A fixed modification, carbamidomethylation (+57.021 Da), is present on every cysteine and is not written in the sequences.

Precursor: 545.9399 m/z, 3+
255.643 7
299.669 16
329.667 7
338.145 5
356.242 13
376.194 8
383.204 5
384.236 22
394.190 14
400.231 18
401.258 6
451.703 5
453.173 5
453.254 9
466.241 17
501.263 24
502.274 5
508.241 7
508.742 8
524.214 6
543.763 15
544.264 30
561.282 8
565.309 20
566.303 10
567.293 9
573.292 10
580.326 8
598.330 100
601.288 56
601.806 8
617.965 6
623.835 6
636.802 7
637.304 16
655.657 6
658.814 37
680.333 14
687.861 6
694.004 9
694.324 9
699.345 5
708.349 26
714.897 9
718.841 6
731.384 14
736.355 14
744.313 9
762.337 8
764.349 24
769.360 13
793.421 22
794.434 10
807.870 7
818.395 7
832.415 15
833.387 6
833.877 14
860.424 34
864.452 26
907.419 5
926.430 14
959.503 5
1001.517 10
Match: LM(ox)EAVDSYIPTPQR
Conf.: 0.90
Chemical formula: C71H114N18O24S | Calculated monoisotopic mass: 1634.7974 Da | Mass error: +0.3 ppm | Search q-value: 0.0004 | Measured neutral mass: 1634.798 Da
Explained peaks:
- 299.669: y5++
- 383.204: y3-NH3+
- 400.231: y3+
- 580.326: y5-H2O+
- 598.330: y5+
- 762.337: b7+
Probable co-eluting peptide: RGGICGYVDAEHALDVGYAR, charge 4, m/z 545.51; its peaks: b4+ 384.236, y4+ 466.241, b5+ 544.264, y5+ 565.309, b6+ 601.288, y6+ 680.333, b7+ 764.349, y7+ 793.421, y8+ 864.452, y9+ 1001.517

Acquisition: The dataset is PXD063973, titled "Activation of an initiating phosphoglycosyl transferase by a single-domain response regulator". The sample comes from Myxococcus xanthus DK 1622. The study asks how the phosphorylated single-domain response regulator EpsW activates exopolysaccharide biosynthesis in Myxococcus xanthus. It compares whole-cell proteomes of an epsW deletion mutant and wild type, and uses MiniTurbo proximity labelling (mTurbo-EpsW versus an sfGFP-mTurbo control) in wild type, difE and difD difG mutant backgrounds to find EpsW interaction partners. Experimental condition: strain: DK1622 background; material: cells. Protease for the digest: trypsin. Setup: Orbitrap Exploris 480, HCD.